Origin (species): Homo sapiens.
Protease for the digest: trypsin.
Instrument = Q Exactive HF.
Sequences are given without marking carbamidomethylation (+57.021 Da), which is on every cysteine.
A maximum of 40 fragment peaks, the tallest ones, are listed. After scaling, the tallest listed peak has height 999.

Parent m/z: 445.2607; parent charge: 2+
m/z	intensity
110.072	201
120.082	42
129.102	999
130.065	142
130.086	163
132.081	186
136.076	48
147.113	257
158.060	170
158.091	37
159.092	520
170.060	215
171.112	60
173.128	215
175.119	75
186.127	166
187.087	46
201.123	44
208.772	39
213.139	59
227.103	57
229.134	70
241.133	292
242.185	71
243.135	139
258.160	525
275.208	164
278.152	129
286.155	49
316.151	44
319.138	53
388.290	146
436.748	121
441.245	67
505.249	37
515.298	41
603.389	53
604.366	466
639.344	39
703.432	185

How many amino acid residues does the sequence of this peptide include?
7 residues in total.

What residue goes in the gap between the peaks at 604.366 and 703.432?
Spacing 99.066 -> valine (V), residue mass 99.068.

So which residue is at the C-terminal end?
K = lysine.

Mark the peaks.
- 147.113: y1 +K
- 275.208: y2 +K
- 388.290: y3 +L
- 604.366: y5 +TD
- 703.432: y6 +V
- 286.155: b2 +WV
- 129.102: y1-H2O
- 130.086: y1-NH3
- 258.160: a2
- 436.748: p-NH3^2
- 173.128: VT-CO internal
- 201.123: VT internal
- 242.185: LK internal
- 316.151: VTD internal
- 159.092: W immonium

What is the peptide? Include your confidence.
WVTDLKK (confident)

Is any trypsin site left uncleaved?
1, namely after K6.